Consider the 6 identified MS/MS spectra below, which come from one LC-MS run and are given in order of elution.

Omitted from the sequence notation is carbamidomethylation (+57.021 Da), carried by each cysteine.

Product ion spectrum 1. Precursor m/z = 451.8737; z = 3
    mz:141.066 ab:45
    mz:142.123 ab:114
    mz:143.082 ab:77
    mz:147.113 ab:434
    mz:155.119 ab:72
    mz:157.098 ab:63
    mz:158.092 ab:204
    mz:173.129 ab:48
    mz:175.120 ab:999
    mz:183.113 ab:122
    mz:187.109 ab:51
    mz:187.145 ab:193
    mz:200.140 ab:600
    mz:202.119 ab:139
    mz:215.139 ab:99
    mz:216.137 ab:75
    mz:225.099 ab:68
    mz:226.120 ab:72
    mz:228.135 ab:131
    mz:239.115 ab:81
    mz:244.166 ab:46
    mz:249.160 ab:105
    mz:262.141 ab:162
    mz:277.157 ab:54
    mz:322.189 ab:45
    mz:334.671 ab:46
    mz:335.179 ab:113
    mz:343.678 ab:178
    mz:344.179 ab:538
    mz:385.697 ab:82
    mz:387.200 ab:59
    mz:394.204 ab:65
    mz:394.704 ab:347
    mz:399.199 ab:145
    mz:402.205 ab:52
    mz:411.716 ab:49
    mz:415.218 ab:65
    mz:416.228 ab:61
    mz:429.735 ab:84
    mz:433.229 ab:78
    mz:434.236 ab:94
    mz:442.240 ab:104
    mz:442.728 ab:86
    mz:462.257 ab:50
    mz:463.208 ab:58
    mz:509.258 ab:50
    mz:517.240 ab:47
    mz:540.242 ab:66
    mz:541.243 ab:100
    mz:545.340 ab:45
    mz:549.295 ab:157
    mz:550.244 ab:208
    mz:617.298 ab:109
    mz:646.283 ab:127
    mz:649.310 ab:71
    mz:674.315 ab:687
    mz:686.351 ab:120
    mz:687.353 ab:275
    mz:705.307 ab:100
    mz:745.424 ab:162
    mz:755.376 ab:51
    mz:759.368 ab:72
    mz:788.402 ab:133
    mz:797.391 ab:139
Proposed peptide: SKADSTDVSQCR
Conf.: firm
Calculated mass: 1352.5990 Da
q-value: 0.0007
Measured neutral mass: 1352.599 Da
Peak annotations: y1 = 175.12; y4 = 550.24; y1-17 = 158.09; b7 = 705.31; b2 = 216.14; y5 = 649.31; y3 = 463.21; b4 = 402.21

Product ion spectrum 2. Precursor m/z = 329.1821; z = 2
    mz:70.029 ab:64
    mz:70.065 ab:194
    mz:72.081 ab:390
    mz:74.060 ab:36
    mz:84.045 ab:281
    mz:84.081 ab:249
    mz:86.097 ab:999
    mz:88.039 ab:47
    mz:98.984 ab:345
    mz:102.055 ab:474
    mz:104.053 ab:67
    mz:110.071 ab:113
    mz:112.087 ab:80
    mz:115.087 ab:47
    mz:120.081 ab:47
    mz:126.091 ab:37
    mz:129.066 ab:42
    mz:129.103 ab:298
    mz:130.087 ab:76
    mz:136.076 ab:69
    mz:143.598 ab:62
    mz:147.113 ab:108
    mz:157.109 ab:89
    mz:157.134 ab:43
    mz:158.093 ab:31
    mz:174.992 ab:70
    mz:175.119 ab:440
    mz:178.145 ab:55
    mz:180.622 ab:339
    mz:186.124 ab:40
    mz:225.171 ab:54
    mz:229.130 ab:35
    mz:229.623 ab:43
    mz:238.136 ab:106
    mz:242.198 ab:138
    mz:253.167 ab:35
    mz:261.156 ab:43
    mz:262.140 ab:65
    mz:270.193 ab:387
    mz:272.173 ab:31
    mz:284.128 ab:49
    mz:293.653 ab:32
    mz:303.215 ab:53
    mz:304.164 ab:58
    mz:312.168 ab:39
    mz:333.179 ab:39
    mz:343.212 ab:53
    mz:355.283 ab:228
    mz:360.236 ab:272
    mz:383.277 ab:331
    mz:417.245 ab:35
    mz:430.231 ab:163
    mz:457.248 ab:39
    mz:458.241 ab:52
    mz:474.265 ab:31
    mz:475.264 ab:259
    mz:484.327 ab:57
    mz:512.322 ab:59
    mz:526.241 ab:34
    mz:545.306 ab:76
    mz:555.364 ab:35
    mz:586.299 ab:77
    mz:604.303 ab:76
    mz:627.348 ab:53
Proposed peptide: AGVPADK
Conf.: good
Calculated mass: 656.3493 Da
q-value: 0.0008
Measured neutral mass: 656.350 Da
Peak annotations: immonium V = 72.08; y1-18 = 129.10; immonium K-17 = 84.08; immonium P = 70.07; y4 = 430.23; y1 = 147.11; y1-17 = 130.09; y2 = 262.14; immonium D = 88.04; b2 = 129.07; y3 = 333.18

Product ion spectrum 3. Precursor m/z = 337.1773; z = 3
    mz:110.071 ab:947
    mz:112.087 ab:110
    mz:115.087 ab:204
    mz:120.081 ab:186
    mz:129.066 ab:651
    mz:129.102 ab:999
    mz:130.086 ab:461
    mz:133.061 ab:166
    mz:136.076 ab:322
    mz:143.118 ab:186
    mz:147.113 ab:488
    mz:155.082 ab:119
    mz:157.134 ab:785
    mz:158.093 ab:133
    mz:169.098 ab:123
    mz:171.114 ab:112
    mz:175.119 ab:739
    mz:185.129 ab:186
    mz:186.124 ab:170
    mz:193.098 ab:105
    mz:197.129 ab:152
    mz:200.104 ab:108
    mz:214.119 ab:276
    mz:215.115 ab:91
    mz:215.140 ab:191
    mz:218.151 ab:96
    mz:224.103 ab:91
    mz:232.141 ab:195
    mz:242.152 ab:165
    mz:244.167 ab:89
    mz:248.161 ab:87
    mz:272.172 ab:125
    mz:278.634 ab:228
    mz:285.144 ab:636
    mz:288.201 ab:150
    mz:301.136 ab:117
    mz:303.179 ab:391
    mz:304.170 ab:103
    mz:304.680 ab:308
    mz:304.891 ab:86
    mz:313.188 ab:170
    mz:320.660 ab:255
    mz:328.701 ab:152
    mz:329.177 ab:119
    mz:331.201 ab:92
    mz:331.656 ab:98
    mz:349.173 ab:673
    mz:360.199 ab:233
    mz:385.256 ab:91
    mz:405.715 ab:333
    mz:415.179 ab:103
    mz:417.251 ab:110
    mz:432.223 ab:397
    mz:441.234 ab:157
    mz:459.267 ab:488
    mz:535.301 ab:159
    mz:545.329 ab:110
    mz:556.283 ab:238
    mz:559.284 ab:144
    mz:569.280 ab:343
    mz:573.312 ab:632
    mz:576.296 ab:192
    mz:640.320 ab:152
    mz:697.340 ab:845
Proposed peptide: GAALGAHEQR
Conf.: firm
Calculated mass: 1008.5101 Da
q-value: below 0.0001
Measured neutral mass: 1008.510 Da
Peak annotations: immonium H = 110.07; y6 = 697.34; internal AL-28 = 157.13; y1 = 175.12; y6^2+ = 349.17; b2 = 129.07; y4^2+ = 285.14; y3 = 432.22; y2 = 303.18; y4 = 569.28; y7^2+ = 405.72; y5^2+ = 320.66; internal AL = 185.13; internal LG-28 = 143.12; b4 = 313.19; internal ALG = 242.15; y8^2+ = 441.23; y5 = 640.32; y1-17 = 158.09; internal LG = 171.11; immonium R-17 = 112.09; b3 = 200.10

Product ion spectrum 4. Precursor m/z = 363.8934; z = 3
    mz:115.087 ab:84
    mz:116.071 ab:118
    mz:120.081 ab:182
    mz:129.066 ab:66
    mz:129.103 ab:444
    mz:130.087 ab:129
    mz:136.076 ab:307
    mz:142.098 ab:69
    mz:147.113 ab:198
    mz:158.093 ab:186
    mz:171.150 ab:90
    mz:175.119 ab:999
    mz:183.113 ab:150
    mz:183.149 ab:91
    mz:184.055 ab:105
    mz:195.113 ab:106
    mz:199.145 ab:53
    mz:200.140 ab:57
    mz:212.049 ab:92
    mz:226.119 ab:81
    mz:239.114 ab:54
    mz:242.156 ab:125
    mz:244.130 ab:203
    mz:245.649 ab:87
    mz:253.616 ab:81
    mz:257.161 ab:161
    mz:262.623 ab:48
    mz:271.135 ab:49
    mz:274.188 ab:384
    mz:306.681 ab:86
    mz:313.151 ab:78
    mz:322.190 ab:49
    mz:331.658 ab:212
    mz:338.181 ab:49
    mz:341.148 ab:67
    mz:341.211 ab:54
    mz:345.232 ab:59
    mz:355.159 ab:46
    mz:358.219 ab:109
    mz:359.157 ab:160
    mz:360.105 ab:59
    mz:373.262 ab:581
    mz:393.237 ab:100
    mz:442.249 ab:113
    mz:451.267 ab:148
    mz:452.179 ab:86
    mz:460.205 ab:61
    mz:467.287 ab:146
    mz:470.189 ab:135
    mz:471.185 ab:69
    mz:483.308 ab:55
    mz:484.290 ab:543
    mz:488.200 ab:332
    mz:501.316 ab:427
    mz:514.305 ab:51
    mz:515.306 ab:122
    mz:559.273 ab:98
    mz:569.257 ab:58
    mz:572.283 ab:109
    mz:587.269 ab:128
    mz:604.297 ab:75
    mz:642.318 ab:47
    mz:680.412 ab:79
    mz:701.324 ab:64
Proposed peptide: RPRPPIPTR
Conf.: good
Calculated mass: 1088.6567 Da
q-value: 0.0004
Measured neutral mass: 1088.658 Da
Peak annotations: y1 = 175.12; y1-17 = 158.09; y8^2+ = 467.29; p-17^3+ = 358.22; b3-17 = 393.24; b4-17^2+ = 245.65; y6 = 680.41
Likely interfering peptide: KDDEVQVVR [z=3] - b2 = 244.13; y2 = 274.19; b3 = 359.16; b4 = 488.20; y4 = 501.32; b5 = 587.27

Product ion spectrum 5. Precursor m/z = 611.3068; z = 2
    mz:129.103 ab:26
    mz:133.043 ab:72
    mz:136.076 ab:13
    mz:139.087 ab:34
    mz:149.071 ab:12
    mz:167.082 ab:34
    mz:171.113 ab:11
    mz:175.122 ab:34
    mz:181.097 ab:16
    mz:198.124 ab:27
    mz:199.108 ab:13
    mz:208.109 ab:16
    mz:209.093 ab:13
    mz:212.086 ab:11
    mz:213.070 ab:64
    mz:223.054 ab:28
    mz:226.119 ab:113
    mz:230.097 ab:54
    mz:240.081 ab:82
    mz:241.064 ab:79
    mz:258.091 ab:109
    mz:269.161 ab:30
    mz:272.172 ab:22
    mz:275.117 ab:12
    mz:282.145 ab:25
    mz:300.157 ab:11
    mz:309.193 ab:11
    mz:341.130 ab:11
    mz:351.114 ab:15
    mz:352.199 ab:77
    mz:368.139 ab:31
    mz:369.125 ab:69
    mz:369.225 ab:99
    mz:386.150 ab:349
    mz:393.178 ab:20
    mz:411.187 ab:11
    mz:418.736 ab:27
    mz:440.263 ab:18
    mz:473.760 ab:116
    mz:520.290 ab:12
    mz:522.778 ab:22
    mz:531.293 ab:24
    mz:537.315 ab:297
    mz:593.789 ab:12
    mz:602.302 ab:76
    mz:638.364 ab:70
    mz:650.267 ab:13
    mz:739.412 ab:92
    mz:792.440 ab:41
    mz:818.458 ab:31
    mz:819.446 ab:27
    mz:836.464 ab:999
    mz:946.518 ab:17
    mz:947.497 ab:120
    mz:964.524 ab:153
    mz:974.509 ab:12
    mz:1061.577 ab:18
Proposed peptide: CPQPTTPAPPR
Conf.: firm
Calculated mass: 1220.5972 Da
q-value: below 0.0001
Measured neutral mass: 1220.599 Da
Peak annotations: y8 = 836.46; b3 = 386.15; y5 = 537.32; y9 = 964.52; y9-17 = 947.50; y9-18^2+ = 473.76; internal PQ = 226.12; b2 = 258.09; y3 = 369.23; y7 = 739.41; b2-18 = 240.08; y3-17 = 352.20; p-18^2+ = 602.30; a1 = 133.04; y6 = 638.36; b3-17 = 369.13; a2 = 230.10; y1 = 175.12; b3-18 = 368.14; y8-18 = 818.46; y5^2+ = 269.16; y8-17 = 819.45; internal PQ-28 = 198.12; y8^2+ = 418.74; internal PTT-18 = 282.15; y10^2+ = 531.29; y10-17^2+ = 522.78; y2 = 272.17; y4 = 440.26; y10 = 1061.58; y9-18 = 946.52; internal PT-18 = 181.10; internal PT = 199.11; y5-17 = 520.29; internal PT-28 = 171.11; internal PTT = 300.16

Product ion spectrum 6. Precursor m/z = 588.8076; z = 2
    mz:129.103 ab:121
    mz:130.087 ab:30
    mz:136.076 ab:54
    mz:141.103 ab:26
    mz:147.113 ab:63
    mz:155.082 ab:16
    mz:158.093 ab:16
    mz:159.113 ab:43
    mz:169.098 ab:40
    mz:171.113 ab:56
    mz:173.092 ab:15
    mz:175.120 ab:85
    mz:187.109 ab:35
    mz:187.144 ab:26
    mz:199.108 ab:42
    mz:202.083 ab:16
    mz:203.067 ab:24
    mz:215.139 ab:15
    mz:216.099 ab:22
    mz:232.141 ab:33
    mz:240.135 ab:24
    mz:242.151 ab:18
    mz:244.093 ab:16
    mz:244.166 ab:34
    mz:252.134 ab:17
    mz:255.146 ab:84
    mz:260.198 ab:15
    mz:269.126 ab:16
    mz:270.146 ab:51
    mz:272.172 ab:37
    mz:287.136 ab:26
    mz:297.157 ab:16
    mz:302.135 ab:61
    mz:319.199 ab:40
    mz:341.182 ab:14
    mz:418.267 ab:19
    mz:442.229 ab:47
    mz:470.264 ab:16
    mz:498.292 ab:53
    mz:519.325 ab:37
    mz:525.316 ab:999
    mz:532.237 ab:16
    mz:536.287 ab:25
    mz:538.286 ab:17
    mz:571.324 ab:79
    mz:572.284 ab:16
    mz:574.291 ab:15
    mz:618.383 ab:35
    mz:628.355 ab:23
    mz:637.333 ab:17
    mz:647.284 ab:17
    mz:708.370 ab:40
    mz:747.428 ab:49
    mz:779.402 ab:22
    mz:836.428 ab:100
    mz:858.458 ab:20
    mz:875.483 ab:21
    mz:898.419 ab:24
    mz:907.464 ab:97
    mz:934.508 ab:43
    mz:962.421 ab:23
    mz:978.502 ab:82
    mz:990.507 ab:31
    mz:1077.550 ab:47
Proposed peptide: TPAAGAATPTYR
Conf.: firm
Calculated mass: 1175.5935 Da
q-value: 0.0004
Measured neutral mass: 1175.601 Da
Peak annotations: y8 = 836.43; y9 = 907.46; y1 = 175.12; y10 = 978.50; a2 = 171.11; immonium Y = 136.08; b3 = 270.15; b2 = 199.11; y6 = 708.37; y4 = 536.29; internal PAA = 240.14; y7 = 779.40; a3 = 242.15; y5 = 637.33; b3-18 = 252.13; y11^2+ = 538.29; internal PAAG = 297.16; y1-17 = 158.09; b4 = 341.18

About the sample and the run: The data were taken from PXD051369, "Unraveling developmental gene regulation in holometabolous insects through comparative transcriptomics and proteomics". Species of origin: Bombyx mori. Recorded for this sample: material: whole animal; time: pupa, day 3 post-pupation; stage: pupa. Cleaved with trypsin. Setup: Orbitrap Exploris 480, HCD.